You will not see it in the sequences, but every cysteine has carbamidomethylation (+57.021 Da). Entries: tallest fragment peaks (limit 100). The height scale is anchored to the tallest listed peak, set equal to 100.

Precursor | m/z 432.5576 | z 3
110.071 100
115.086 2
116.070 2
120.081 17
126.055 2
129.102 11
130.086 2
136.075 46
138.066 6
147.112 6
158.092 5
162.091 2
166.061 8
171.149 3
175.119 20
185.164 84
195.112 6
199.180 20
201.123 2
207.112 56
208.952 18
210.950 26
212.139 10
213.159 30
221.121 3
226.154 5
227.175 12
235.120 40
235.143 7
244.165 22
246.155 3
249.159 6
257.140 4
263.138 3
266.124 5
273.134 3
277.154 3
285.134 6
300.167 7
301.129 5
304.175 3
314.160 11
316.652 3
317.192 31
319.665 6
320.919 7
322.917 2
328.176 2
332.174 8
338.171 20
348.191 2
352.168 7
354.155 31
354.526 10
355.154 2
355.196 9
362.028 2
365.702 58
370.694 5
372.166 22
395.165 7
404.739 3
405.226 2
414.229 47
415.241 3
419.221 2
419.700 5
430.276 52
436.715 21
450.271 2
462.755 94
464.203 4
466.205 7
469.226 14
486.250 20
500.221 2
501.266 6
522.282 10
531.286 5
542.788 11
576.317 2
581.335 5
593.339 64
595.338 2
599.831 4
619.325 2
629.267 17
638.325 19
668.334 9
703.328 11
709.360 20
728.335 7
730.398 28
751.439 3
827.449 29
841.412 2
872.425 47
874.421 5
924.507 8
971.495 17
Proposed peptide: SFHPPHYLAAR
Match confidence: very strong
Could also be: none
PTMs: none
Error: -4.7 ppm
Source protein: Constitutive coactivator of PPAR-gamma-like protein 1 (FAM120A, Q9NZB2)
Order not fixed by the main ion series: S1-F2
Annotated peaks: 110.07 [Imm-H]; 120.08 [Imm-F]; 136.08 [Imm-Y]; 158.09 [y1-NH3]; 175.12 [y1]; 195.11 [int(PP)]; 207.11 [a2]; 235.12 [int(HP)]; 246.16 [y2]; 249.16 [int(YL-CO)]; 257.14 [int(FH-CO)]; 273.13 [int(HY-CO)]; 277.15 [int(YL)]; 285.13 [int(FH)]; 300.17 [y3-NH3]; 301.13 [int(HY)]; 317.19 [y3]; 332.17 [int(HPP)]; 348.19 [int(YLA)]; 352.17 [b6++]; 354.16 [b3-H2O]; 354.53 [y9+++]; 365.70 [y6++]; 372.17 [b3]; 414.23 [y7++]; 430.28 [y4]; 462.76 [y8++]; 469.23 [int(HPPH)]; 531.29 [y9++]; 576.32 [y5-NH3]; 593.34 [y5]; 703.33 [b6]; 730.40 [y6]; 827.45 [y7]; 924.51 [y8]

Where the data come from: The material is from Homo sapiens. Fragmentation technique: HCD.